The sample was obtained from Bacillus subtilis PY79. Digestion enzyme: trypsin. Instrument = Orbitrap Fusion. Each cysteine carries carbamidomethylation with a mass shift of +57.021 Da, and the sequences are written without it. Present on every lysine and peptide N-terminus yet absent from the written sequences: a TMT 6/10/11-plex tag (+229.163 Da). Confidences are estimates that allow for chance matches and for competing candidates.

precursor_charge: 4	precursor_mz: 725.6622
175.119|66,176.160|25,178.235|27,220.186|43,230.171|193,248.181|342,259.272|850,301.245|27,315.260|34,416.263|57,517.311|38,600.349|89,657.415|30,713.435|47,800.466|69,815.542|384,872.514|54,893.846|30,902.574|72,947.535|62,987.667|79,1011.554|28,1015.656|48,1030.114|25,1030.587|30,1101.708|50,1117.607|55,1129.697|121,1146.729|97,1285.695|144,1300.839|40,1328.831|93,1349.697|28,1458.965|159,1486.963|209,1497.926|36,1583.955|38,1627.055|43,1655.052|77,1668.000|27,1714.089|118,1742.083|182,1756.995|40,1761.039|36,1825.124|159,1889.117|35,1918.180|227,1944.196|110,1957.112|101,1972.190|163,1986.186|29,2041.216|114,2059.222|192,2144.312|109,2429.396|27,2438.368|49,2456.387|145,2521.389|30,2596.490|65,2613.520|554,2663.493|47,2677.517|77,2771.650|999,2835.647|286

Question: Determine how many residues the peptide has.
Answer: 19 residues.

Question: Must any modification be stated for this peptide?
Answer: Yes. What should be reported: oxidation on M11 and oxidation on M15.

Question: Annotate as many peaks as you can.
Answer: 175.119 [y1], 230.171 [whole tag], 315.260 [a1], 416.263 [y3], 517.311 [y4], 600.349 [y5-CH4SO], 713.435 [y6-CH4SO], 800.466 [y7-CH4SO], 815.542 [b3], 902.574 [b4], 947.535 [y8-CH4SO], 987.667 [a5], 1015.656 [b5], 1101.708 [a6], 1129.697 [b6], 1349.697 [y12-CH4SO], 1458.965 [a7], 1486.963 [b7], 1627.055 [a9], 1655.052 [b9], 1714.089 [a10], 1742.083 [b10], 1825.124 [b11-CH4SO], 1889.117 [b11], 1972.190 [b12-CH4SO], 2059.222 [b13-CH4SO]

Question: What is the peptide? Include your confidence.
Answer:
- LKDSINKPASM(ox)FSIM(ox)TLQR - high, 99%